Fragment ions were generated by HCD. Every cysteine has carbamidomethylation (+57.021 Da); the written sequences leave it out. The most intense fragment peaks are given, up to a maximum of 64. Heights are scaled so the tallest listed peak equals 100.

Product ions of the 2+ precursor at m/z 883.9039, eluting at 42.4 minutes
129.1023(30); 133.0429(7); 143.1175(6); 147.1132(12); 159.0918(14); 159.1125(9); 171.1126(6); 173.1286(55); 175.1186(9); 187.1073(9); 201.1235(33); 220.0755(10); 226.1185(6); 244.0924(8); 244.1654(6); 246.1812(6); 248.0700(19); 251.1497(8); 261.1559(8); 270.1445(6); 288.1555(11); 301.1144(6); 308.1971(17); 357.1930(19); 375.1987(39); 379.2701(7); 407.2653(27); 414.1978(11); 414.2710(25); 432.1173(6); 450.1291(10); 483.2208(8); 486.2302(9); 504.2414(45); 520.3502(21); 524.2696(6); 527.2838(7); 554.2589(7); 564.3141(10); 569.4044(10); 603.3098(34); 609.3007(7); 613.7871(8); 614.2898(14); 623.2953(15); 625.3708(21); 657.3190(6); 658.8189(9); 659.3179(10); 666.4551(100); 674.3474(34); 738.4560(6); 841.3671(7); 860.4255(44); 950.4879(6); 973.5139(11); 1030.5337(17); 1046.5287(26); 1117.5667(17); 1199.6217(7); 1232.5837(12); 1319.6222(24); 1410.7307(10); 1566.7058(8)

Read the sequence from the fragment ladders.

For precursor m/z 883.9039 and charge 2+: neutral mass 1765.793 Da.

y ladder from the C-terminus, baseline water + proton = 19.018:
y1 147.1132: +128.0954 = K
y2 261.1559: +114.0427 = N
y? 375.1987: +114.0428 = maybe N, or G + G
y? 504.2414: +129.0427 = E
y? 603.3098: +99.0684 = V
y? 674.3474: +71.0376 = A
y? 860.4255: +186.0781 = W
y? 973.5139: +113.0884 = L/I
y? 1030.5337: +57.0198 = G
y? 1117.5667: +87.0330 = S
y? 1232.5837: +115.0170 = D
y? 1319.6222: +87.0385 = S
From the last y ion to the whole peptide (MH+): 447.18 = a stretch of undetermined residues

b-ion series, N-terminus onward, starting at 1.007 (a proton):
b2 201.1235: +200.1162 = maybe L/I + S, or T + V; order not shown
b3 288.1555: +87.0320 = S

b 288.1555 plus y 1319.6222 differs from the neutral mass plus two protons by 160.03 = C(+57.02)

So far the sequence reads [200.1162 Da]SCSDSGLWAVE[114.0428 Da]NK, with masses in place of the unread parts. Any L could be I.

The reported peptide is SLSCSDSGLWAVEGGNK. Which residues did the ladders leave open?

SL weighs 200.116, for the gap of 200.1162.
GG weighs 114.043, for the gap of 114.0428.
Peptide mass: 1765.794 Da (calculated).

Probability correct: 0.99
Assigned peaks: 147.1132 -> y1 +K, 261.1559 -> y2 +N, 375.1987 -> y4 +GG, 504.2414 -> y5 +E, 603.3098 -> y6 +V, 674.3474 -> y7 +A, 860.4255 -> y8 +W, 973.5139 -> y9 +L, 1030.5337 -> y10 +G, 1117.5667 -> y11 +S, 1232.5837 -> y12 +D, 1319.6222 -> y13 +S, 201.1235 -> b2 +SL, 288.1555 -> b3 +S, 129.1023 -> y1-H2O, 486.2302 -> y5-H2O, 657.3190 -> y7-NH3, 270.1445 -> b3-H2O, 173.1286 -> a2, 143.1175 -> internal GL-CO, 171.1126 -> internal GL, 220.0755 -> internal SC-CO, 244.0924 -> internal EGG, 248.0700 -> internal SC, 357.1930 -> internal GLW, 450.1291 -> internal SCSD, 133.0429 -> immonium C(cam), 159.0918 -> immonium W